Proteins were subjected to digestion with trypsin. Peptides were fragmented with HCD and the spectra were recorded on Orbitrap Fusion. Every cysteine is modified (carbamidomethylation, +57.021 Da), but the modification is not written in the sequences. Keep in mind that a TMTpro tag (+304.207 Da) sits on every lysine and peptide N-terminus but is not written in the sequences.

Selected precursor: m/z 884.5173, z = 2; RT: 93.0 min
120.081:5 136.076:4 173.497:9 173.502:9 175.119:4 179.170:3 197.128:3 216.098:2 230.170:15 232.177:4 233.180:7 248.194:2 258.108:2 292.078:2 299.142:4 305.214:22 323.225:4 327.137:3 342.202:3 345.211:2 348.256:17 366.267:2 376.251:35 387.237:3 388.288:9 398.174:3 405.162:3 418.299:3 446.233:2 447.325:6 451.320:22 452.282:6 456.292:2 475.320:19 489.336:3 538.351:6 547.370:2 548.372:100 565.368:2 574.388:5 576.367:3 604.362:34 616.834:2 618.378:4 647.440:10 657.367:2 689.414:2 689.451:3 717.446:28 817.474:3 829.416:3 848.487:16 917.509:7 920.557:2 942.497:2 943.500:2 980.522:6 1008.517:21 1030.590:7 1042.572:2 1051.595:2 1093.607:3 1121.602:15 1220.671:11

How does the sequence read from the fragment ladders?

The precursor, m/z 884.5173 with charge state 2+, has neutral mass 1767.020 Da.

y series, C-terminal residue first, counted from water plus a proton (19.018):
y1 451.320: +432.302 = K(+304.21)
y2 548.372: +97.052 = P
y3 647.440: +99.068 = V
y5 920.557: +273.117 = possibly C(+57.02) + L/I, or S + W
y6 1051.595: +131.038 = M
From the final y ion to the full peptide (MH+): 716.43 = a gap of unknown composition

b ladder as read from the N-terminus, with a proton (1.007) as the base:
b1 376.251: +375.244 = A with the terminal +304.21
b2 475.320: +99.069 = V
b3 604.362: +129.042 = E
b4 717.446: +113.084 = L/I
b5 848.487: +131.041 = M
b6 1008.517: +160.030 = C(+57.02)
b7 1121.602: +113.085 = L/I
b8 1220.671: +99.069 = V
From the last b ion to the whole peptide (MH+, less water): 529.35 = possibly K(+304.21) + P

With a calculated mass of 1767.028 Da, AVELMCLVPK is the matched peptide. The mass differences alone cannot distinguish L from I.

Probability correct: 0.99
Labelled peaks: 451.320: y1+ | 548.372: y2+ | 647.440: y3+ | 920.557: y5+ | 1051.595: y6+ | 376.251: b1+ | 475.320: b2+ | 604.362: b3+ | 717.446: b4+ | 848.487: b5+ | 1008.517: b6+ | 1121.602: b7+ | 1220.671: b8+ | 348.256: a1+ | 447.325: a2+ | 576.367: a3+ | 689.451: a4+ | 980.522: a6+ | 1093.607: a7+ | 197.128: internal-VP | 292.078: internal-MC | 342.202: internal-VEL | 405.162: internal-LMC | 305.214: cleaved tag